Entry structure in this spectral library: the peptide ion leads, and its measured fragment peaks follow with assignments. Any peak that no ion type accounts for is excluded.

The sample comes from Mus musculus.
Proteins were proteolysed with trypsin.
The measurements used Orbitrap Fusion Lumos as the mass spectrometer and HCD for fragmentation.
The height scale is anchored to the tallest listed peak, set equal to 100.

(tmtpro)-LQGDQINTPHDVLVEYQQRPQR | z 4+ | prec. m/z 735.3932
101.071 (11.57) Q immonium;
110.071 (7.23) H immonium;
136.076 (5.99) Y immonium;
173.056 (5.26) internal-GD;
175.119 (16.87) y_1;
207.124 (6.36) internal-PH-CO;
235.120 (14.50) internal-PH;
301.115 (10.52) internal-QGD;
305.216 (11.83) tag ion;
350.147 (8.65) internal-PHD;
390.304 (8.01) a_1;
400.230 (14.71) y_3;
418.299 (33.40) b_1;
488.260 (13.54) y_7++;
546.358 (26.29) b_2;
556.334 (5.35) y_4;
556.626 (20.20) y_13+++;
562.301 (5.15) internal-PHDVL;
588.978 (12.12) y_14+++;
603.378 (10.98) b_3;
658.858 (11.41) y_10++;
667.363 (5.89) y_5-NH3;
708.393 (33.69) y_11++;
718.407 (49.17) b_4;
730.888 (6.38) p-H2O++++;
731.137 (9.80) p-NH3++++;
731.388 (10.79) p-NH3++++ iso1;
765.906 (49.49) y_12++;
818.467 (6.28) a_5;
834.437 (26.44) y_13++;
846.466 (62.01) b_5;
874.450 (8.83) y_14-NH3++;
882.962 (100.00) y_14++;
933.485 (22.47) y_15++;
959.545 (12.23) b_6;
975.509 (5.04) y_7;
981.995 (15.91) y_16-NH3++;
990.506 (40.19) y_16++;
1038.536 (5.41) y_17-NH3++;
1047.047 (9.09) y_17++;
1073.595 (10.55) b_7;
1102.568 (6.55) y_18-NH3++;
1186.600 (5.11) y_9-NH3
Probability correct: 0.99

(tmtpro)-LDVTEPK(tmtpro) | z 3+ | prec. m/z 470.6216
102.055 (18.81) E immonium;
203.103 (3.51) internal-TE-CO;
213.087 (3.59) internal-TE-H2O;
231.097 (2.41) internal-TE;
274.690 (42.31) y_2++;
305.214 (14.59) tag ion;
390.304 (4.07) a_1;
418.299 (18.97) b_1;
451.320 (58.69) y_1;
533.325 (100.00) b_2;
548.373 (70.61) y_2;
604.399 (5.29) a_3;
632.393 (25.56) b_3;
659.406 (3.25) y_3-H2O;
705.446 (1.75) a_4;
715.431 (30.42) b_4-H2O;
733.442 (11.71) b_4;
834.489 (2.31) a_5;
844.466 (1.61) b_5-H2O;
862.487 (5.32) b_5
Probability correct: 0.95

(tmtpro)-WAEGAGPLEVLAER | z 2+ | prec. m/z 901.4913
159.092 (31.98) W immonium;
175.119 (76.53) y_1;
305.215 (71.62) tag ion;
463.300 (42.12) a_1;
491.293 (57.14) b_1;
587.352 (51.50) y_5;
819.425 (36.89) b_5;
876.453 (63.97) b_6;
1111.608 (100.00) y_11;
1240.651 (52.23) y_12;
1311.690 (92.05) y_13
Probability correct: 0.99